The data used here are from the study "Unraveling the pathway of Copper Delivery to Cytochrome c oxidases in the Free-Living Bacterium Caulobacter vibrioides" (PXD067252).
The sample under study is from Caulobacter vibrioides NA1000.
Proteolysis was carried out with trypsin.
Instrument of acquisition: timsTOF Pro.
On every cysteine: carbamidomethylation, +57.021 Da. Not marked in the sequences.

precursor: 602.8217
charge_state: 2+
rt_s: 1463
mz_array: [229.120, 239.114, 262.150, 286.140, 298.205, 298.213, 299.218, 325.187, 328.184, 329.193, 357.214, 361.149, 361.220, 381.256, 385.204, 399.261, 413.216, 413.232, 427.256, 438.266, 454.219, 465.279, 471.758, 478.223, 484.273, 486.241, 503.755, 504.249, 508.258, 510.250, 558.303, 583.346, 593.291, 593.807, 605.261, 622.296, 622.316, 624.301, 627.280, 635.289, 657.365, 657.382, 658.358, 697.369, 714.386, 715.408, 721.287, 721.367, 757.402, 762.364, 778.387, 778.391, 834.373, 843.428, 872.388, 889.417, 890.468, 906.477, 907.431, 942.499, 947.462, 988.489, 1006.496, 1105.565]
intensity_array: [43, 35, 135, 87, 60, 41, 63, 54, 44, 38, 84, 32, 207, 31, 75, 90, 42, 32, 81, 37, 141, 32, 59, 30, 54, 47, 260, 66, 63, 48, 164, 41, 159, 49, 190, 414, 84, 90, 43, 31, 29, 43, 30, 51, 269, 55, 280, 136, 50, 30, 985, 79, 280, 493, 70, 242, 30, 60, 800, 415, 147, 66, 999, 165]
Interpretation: VVVEGVNM[Oxidation]VSR
Est. probability: 0.99
Alternative assignments: none close
Molecular formula: C50H89N15O17S
Monoisotopic mass: 1203.6282 Da
Error: +0.6 ppm
Explained intensity: 71%
Cleavages seen: 9 of 10
From protein: Large ribosomal subunit protein uL24 (rplX, B8H4E5)
Position in protein: 35-45
Measured neutral mass: 1203.629 Da
Order not fixed by the main ion series: S10-R11
Labelled peaks: 229.120 = internal VE, 262.150 = y2, 286.140 = internal VEG, 298.213 = b3, 361.220 = y3, 399.261 = a4, 427.256 = b4, 454.219 = y8^2, 471.758 = y9-CH4SO^2, 484.273 = b5, 503.755 = y9^2, 508.258 = y4, 558.303 = y5-CH4SO, 583.346 = b6, 622.296 = y5, 657.365 = y6-CH4SO, 714.386 = y7-CH4SO, 721.367 = y6, 778.387 = y7, 843.428 = y8-CH4SO, 889.417 = y8-H2O, 907.431 = y8, 942.499 = y9-CH4SO, 988.489 = y9-H2O, 1006.496 = y9, 1105.565 = y10